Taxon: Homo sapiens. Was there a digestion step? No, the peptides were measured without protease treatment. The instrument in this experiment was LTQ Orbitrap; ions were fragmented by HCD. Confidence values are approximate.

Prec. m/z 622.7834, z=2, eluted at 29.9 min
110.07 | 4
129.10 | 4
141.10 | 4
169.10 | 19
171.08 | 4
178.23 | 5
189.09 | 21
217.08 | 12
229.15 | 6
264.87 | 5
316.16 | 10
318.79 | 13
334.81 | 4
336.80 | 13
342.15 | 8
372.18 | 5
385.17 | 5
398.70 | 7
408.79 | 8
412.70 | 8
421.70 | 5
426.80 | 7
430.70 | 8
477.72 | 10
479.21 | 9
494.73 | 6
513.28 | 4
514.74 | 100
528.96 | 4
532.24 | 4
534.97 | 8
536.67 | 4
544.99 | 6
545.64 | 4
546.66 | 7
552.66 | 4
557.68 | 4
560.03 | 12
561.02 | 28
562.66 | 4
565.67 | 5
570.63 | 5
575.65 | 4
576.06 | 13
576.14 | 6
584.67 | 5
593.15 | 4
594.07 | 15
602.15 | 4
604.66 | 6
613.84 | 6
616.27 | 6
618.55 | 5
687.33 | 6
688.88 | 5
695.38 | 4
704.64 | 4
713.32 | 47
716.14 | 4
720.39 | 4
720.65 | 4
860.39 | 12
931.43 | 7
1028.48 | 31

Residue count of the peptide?
10 amino acid residues.

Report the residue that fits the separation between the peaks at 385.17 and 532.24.
The peaks are 147.07 apart, matching phenylalanine (F) with residue mass 147.07.

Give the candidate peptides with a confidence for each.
{"SEPAFPHHHW": "secure"}

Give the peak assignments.
ion	m/z
y8++	514.74
y5+	713.32
y8+	1028.48
a2+	189.09
internal PA	169.10
y6+	860.39
b2+	217.08
internal PAF	316.16
y3+	479.21
y2+	342.15
y6++	430.70
y7+	931.43
y4+	616.27
internal PAFPHH	687.33
b4+	385.17
internal PHH	372.18
b5+	532.24
internal PA-CO	141.10
H immonium	110.07

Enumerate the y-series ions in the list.
y2, y3, y4, y5, y6, y7 and y8.

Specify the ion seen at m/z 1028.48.
The peak at m/z 1028.48 is y8+: the last 8 residues (PAFPHHHW), charge 1+.

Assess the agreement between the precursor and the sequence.
We calculate m/z 622.7834, so the error is 0.0 ppm.